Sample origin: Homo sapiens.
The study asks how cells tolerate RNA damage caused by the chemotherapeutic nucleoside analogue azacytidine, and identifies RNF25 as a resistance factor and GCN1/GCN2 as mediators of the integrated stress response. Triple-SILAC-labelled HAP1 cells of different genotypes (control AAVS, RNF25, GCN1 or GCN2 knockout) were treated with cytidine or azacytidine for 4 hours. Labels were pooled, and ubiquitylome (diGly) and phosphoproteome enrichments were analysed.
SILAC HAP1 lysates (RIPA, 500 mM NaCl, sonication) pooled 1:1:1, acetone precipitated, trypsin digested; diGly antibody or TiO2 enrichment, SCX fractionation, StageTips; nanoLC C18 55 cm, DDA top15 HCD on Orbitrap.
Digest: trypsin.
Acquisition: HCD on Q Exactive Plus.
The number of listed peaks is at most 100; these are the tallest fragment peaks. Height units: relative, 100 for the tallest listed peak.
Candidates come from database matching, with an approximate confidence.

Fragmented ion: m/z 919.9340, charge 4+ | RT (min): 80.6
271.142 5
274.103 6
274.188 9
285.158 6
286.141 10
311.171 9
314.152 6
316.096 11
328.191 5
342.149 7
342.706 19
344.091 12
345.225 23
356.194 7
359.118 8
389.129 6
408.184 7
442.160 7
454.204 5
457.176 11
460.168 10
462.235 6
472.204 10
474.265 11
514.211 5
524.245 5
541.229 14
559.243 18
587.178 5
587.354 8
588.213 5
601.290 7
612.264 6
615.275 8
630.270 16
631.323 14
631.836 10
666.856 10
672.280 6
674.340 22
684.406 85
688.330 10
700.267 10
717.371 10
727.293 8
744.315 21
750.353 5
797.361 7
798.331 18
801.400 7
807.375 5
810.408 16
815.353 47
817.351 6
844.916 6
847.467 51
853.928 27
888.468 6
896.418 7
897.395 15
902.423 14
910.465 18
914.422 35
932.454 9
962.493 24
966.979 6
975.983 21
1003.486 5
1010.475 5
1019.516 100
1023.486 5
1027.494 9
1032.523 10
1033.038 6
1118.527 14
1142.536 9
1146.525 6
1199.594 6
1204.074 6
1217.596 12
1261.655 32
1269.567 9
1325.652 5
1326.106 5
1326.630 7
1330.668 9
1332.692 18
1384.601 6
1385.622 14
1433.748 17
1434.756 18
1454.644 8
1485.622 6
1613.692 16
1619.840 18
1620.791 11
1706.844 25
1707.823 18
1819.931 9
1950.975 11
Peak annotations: 274.188 (y2+ +VR) | 345.225 (y3+ +A) | 474.265 (y4+ +E) | 587.354 (y5+ +L) | 684.406 (y6+ +P) | 342.706 (y6++) | 847.467 (y7+ +Y) | 962.493 (y8+ +D) | 1019.516 (y9+ +G) | 1261.655 (y10+ +K[+114.0429]) | 631.323 (y10++) | 1332.692 (y11+ +A) | 666.856 (y11++) | 1433.748 (y12+ +T) | 717.371 (y12++) | 810.408 (y14++ +GE) | 1706.844 (y15+ +S) | 853.928 (y15++) | 1819.931 (y16+ +L) | 910.465 (y16++) | 1950.975 (y17+ +M) | 975.983 (y17++) | 1032.523 (y18++ +I) | 1204.074 (y20++ +DC[+125.0477]) | 460.168 (b5+) | 559.243 (b6+ +V) | 630.270 (b7+ +A) | 744.315 (b8+ +N) | 815.353 (b9+ +A) | 914.422 (b10+ +V) | 1027.494 (b11+ +L) | 1142.536 (b12+ +D) | 1385.622 (b15+ +GAD) | 1613.692 (b16+ +C[+125.0477]) | 801.400 (y14-H2O++) | 844.916 (y15-H2O++) | 966.979 (y17-H2O++) | 442.160 (b5-H2O+) | 541.229 (b6-H2O+) | 612.264 (b7-H2O+) | 727.293 (b8-NH3+) | 798.331 (b9-NH3+) | 896.418 (b10-H2O+) | 897.395 (b10-NH3+) | 1010.475 (b11-NH3+) | 274.103 (internal-EGS) | 285.158 (internal-VAN) | 286.141 (internal-DVA) | 314.152 (internal-C[+125.0477]I-CO) | 316.096 (internal-DC[+125.0477]-CO) | 342.149 (internal-C[+125.0477]I) | 344.091 (internal-DC[+125.0477]) | 356.194 (internal-VANA) | 359.118 (internal-DGAD) | 389.129 (internal-EGSD) | 457.176 (internal-DC[+125.0477]I) | 588.213 (internal-DC[+125.0477]IM) | 1434.756 (y12+ iso1)
Suggested sequence: AEGSDVANAVLDGADC[+125.0477]IMLSGETAK[+114.0429]GDYPLEAVR - 0.90
Protein match: Pyruvate kinase PKM (PKM, P14618)
Position in protein: 343-376
Protein's organism: Homo sapiens
Precursor neutral mass: 3675.707 Da